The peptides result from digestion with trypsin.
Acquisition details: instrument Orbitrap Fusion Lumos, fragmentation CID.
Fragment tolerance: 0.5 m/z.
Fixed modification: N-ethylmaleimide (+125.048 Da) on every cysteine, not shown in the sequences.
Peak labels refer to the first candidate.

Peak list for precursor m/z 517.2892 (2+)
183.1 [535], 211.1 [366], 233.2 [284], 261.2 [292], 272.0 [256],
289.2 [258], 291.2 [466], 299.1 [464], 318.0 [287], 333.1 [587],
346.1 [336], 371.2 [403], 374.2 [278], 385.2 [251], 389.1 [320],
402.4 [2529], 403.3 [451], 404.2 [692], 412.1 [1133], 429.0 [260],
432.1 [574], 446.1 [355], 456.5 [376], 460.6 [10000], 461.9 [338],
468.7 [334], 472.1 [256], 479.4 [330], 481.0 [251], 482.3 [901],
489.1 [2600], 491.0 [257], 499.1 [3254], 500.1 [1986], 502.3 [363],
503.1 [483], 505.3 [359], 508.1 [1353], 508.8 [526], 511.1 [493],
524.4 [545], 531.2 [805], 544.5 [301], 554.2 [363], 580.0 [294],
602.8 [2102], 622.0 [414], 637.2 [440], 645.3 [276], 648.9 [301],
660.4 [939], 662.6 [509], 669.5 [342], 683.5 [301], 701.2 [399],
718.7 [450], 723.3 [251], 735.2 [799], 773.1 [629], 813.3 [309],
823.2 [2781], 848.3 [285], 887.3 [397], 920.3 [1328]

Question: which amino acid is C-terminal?
K (lysine).

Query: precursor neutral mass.
1032.564 Da, calculated as (m/z − 1.00728) × 2.

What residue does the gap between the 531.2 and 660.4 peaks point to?
Between the peaks lies a gap of 129.2, matching glutamate (E), for which the residue mass is 129.0.

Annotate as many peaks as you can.
y2 +WK = 333.1; y3 +V = 432.1; y4 +V = 531.2; y5 +E = 660.4; y6 +Y = 823.2; y6++ = 412.1; y7 +P = 920.3; y7++ = 460.6; b2 +LP = 211.1; b3 +Y = 374.2; b4 +E = 503.1; b6 +VV = 701.2; b7 +W = 887.3; a2 = 183.1; a3 = 346.1; precursor-H2O++ = 508.1

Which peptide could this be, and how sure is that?
#1 LPYEVVWK, probability 0.99

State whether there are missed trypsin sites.
There are none.

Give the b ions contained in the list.
b2, b3, b4, b6 and b7.